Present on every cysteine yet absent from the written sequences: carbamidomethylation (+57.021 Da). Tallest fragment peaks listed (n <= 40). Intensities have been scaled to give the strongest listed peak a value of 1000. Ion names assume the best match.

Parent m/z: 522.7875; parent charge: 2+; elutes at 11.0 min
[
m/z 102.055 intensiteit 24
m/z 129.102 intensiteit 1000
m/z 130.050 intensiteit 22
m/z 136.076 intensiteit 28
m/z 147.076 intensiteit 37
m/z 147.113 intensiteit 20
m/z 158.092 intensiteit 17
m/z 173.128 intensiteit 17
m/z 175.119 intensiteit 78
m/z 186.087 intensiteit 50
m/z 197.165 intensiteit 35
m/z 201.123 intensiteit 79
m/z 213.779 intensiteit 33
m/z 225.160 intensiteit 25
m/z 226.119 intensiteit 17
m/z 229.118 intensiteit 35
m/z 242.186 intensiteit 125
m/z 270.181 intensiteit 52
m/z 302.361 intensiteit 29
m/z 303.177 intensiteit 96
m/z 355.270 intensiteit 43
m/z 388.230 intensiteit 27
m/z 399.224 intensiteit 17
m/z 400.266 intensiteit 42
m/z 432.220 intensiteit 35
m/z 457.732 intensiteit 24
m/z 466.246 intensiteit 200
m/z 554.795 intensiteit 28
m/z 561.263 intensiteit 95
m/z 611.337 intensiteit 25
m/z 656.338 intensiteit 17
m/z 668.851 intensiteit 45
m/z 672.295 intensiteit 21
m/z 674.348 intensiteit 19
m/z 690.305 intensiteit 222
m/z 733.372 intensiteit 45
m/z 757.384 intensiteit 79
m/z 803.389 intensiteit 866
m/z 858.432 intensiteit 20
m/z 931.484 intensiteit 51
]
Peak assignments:
175.119,y1 +R
303.177,y2 +Q
432.220,y3 +E
561.263,y4 +E
690.305,y5 +E
803.389,y6 +L
931.484,y7 +K
466.246,y7 2+
242.186,b2 +IK
355.270,b3 +L
158.092,y1-NH3
672.295,y5-H2O
457.732,y7-NH3 2+
225.160,b2-NH3
102.055,immonium E
Suggested sequence: IKLEEEQR (99%)
Chemical formula: C44H77N13O16 | Intensity explained: 51% | Neutral mass: 1043.560 Da

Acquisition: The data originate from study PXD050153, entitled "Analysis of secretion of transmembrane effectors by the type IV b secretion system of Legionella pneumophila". The origin of the sample is Legionella pneumophila. The digestion used trypsin. Acquisition: HCD on Q Exactive.